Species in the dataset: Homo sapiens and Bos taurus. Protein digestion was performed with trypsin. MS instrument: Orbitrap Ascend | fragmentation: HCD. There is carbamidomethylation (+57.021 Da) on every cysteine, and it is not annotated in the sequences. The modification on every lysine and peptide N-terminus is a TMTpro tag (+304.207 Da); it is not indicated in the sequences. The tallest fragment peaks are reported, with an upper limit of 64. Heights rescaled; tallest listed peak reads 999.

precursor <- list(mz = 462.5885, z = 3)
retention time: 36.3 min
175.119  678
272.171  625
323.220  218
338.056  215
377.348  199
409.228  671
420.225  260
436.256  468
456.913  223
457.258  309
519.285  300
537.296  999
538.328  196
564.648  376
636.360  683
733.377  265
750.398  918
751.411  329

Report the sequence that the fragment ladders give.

The precursor has m/z 462.5885 and charge 3+, which gives a neutral mass of 1384.744 Da.

We read the y series from the C-terminus, starting from water plus a proton (19.018):
y1 175.119: +156.101 = R
y2 272.171: +97.052 = P
y3 409.228: +137.057 = H
y? 750.398: +341.170 = an unread stretch
Gap between the last y ion and the whole peptide (MH+): 635.35 = an unread stretch

In the b series, reading runs from the N-terminus and begins at a proton (1.007):
b1 436.256: +435.249 = M with the terminal +304.21
b2 537.296: +101.040 = T
b3 636.360: +99.064 = V

Putting the steps together: MTV[341.170]HPR. This is not a full sequence.

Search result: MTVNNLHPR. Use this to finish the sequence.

341.170: NNL, 341.170 by calculation
The whole peptide comes to 1384.757 Da, against 1384.744 measured.

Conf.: confident, 99%
Ion assignments:
m/z 175.119: y1
m/z 272.171: y2
m/z 409.228: y3
m/z 436.256: b1
m/z 456.913: precursor-NH3^3
m/z 519.285: b2-H2O
m/z 537.296: b2
m/z 636.360: b3
m/z 733.377: b4-NH3
m/z 750.398: y6